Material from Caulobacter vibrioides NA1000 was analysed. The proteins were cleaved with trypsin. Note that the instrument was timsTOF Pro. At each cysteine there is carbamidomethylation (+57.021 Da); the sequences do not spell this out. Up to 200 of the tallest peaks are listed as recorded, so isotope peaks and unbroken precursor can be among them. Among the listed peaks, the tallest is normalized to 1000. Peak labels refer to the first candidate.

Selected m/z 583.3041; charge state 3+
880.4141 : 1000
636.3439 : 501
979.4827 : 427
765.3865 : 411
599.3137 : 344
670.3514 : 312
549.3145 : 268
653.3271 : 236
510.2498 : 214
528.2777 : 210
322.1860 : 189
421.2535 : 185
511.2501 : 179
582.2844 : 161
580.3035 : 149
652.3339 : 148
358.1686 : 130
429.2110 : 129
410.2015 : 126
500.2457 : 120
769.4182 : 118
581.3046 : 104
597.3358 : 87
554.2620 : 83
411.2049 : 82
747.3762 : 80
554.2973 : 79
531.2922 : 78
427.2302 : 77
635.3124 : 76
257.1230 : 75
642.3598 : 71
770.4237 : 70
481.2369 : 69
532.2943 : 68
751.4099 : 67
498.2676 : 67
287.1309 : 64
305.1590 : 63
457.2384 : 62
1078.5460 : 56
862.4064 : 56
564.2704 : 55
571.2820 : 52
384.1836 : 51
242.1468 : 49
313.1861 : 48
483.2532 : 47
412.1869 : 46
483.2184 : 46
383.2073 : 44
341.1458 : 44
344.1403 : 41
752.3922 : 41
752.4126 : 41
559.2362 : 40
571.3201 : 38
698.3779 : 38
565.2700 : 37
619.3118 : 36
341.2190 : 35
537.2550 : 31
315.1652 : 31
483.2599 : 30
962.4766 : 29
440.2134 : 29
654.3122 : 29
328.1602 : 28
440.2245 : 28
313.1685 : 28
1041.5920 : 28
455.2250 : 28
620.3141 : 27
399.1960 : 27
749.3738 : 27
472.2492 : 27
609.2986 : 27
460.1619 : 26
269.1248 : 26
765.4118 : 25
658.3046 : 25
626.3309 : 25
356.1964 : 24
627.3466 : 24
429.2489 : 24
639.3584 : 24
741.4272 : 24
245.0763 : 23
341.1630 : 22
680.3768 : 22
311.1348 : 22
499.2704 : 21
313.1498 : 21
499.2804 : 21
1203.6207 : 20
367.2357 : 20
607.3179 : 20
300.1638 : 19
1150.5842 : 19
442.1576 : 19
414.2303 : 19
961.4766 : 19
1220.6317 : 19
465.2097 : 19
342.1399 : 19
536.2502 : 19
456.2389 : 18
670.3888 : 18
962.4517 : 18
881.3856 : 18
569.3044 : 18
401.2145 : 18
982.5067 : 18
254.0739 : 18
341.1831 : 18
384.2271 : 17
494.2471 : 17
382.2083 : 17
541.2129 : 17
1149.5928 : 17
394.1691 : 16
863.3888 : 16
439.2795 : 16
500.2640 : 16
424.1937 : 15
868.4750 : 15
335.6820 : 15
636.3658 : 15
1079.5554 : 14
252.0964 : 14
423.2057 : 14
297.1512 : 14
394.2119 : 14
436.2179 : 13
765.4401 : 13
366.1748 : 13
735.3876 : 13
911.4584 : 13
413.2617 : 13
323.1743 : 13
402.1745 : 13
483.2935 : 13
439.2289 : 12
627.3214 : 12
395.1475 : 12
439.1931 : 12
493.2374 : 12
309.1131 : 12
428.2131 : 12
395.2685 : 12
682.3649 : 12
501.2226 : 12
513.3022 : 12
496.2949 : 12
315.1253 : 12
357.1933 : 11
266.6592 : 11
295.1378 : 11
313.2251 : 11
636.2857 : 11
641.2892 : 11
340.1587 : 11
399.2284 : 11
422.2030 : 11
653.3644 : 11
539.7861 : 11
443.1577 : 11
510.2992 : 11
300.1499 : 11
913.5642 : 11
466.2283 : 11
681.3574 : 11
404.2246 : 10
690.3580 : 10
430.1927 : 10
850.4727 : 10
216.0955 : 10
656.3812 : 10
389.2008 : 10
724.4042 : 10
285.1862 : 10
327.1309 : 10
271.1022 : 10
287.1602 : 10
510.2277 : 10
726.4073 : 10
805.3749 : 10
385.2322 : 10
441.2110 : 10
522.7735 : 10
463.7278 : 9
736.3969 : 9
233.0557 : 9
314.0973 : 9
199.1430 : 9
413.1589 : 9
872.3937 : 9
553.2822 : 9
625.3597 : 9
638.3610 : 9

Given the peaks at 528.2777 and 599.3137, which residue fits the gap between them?
A gap of 71.0360 fits alanine (A), residue mass 71.0371.

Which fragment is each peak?
m/z 322.1860: y2+ +FR
m/z 421.2535: y3+ +V
m/z 549.3145: y4+ +Q
m/z 636.3439: y5+ +S
m/z 765.3865: y6+ +E
m/z 880.4141: y7+ +D
m/z 979.4827: y8+ +V
m/z 1078.5460: y9+ +V
m/z 539.7861: y9++
m/z 1149.5928: y10+ +A
m/z 1220.6317: y11+ +A
m/z 287.1309: b3+ +ATN
m/z 358.1686: b4+ +A
m/z 429.2110: b5+ +A
m/z 528.2777: b6+ +V
m/z 599.3137: b7+ +A
m/z 670.3514: b8+ +A
m/z 769.4182: b9+ +V
m/z 868.4750: b10+ +V
m/z 305.1590: y2-NH3+
m/z 404.2246: y3-NH3+
m/z 619.3118: y5-NH3+
m/z 747.3762: y6-H2O+
m/z 862.4064: y7-H2O+
m/z 863.3888: y7-NH3+
m/z 961.4766: y8-H2O+
m/z 962.4517: y8-NH3+
m/z 481.2369: y8-H2O++
m/z 269.1248: b3-H2O+
m/z 340.1587: b4-H2O+
m/z 341.1458: b4-NH3+
m/z 412.1869: b5-NH3+
m/z 652.3339: b8-H2O+
m/z 653.3271: b8-NH3+
m/z 751.4099: b9-H2O+
m/z 752.3922: b9-NH3+
m/z 850.4727: b10-H2O+
m/z 401.2145: a5+
m/z 571.3201: a7+
m/z 642.3598: a8+
m/z 741.4272: a9+
m/z 199.1430: VV internal
m/z 216.0955: TN internal
m/z 245.0763: DE internal
m/z 257.1230: NAA internal
m/z 313.1861: AAVA internal
m/z 315.1652: SQV internal
m/z 341.2190: VAAV internal
m/z 620.3141: y5-NH3+ isotope
m/z 752.4126: b9-H2O+ isotope
m/z 770.4237: b9+ isotope
m/z 1079.5554: y9+ isotope

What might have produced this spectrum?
{"ATNAAVAAVVDESQVFR": "99%"}

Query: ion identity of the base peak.
The m/z 880.4141 peak is y7+, meaning the last 7 residues (DESQVFR), charge 1+.